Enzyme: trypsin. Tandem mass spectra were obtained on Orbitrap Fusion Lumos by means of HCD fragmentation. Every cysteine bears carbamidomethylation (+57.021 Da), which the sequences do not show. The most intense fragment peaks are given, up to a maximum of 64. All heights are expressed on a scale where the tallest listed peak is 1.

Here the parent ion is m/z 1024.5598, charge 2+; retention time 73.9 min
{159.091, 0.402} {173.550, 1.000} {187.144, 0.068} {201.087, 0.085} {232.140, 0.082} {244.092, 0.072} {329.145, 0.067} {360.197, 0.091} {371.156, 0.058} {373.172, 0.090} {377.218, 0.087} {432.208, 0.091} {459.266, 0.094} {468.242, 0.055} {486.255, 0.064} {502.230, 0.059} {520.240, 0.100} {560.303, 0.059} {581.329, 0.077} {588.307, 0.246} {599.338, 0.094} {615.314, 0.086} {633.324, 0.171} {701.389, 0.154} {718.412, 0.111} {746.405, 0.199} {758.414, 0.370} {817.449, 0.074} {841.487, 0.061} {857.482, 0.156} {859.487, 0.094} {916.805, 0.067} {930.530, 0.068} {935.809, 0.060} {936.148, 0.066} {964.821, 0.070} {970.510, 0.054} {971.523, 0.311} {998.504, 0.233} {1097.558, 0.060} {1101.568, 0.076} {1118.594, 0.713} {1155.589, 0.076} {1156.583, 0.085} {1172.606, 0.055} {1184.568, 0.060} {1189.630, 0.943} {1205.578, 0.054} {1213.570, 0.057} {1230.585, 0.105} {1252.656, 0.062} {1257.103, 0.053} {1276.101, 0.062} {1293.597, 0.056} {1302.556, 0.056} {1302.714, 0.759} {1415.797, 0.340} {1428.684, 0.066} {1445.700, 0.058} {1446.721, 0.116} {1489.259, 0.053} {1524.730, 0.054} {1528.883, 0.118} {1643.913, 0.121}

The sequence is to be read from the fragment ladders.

The precursor has m/z 1024.5598 and charge 2+, which gives a neutral mass of 2047.105 Da.

y ions in order from the C-terminus, measured from water plus a proton (19.018):
y2 232.140: +213.122 = a gap that fits G + R, or N + V (order open)
y3 360.197: +128.057 = Q
y4 459.266: +99.069 = V
y5 588.307: +129.041 = E
y6 701.389: +113.082 = L/I
y7 758.414: +57.025 = G
y8 857.482: +99.068 = V
y9 971.523: +114.041 = N
y10 1118.594: +147.071 = F
y11 1189.630: +71.036 = A
y12 1302.714: +113.084 = L/I
y13 1415.797: +113.083 = L/I
y14 1528.883: +113.086 = L/I
y15 1643.913: +115.030 = D
From the last y ion to the whole peptide (MH+): 404.20 = an unresolved gap

We read the b series from the N-terminus, starting from a proton (1.007):
b? 520.240: +519.233 = an unresolved gap
b? 633.324: +113.084 = L/I
b? 746.405: +113.081 = L/I
b? 859.487: +113.082 = L/I
b? 930.530: +71.043 = A

These steps get as far as [404.20 Da]DLLLAFNVGLEVQ[213.122 Da], leaving the gaps open. Each L may be isoleucine.

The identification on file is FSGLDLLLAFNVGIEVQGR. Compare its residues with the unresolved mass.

404.20: FSGL, 404.206 by calculation
213.122: GR, 213.123 by calculation
The whole peptide comes to 2047.110 Da, against 2047.105 measured.

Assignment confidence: 99%
Fragment assignments:
y2: 232.140
y3: 360.197
y4: 459.266
y5: 588.307
y6: 701.389
y7: 758.414
y8: 857.482
y9: 971.523
y10: 1118.594
y11: 1189.630
y12: 1302.714
y13: 1415.797
y14: 1528.883
y15: 1643.913
b5: 520.240
b6: 633.324
b7: 746.405
b8: 859.487
b9: 930.530
y10-NH3: 1101.568
y11-NH3: 1172.606
b5-H2O: 502.230
b6-H2O: 615.314
b8-H2O: 841.487
a7: 718.412
SGLD internal: 373.172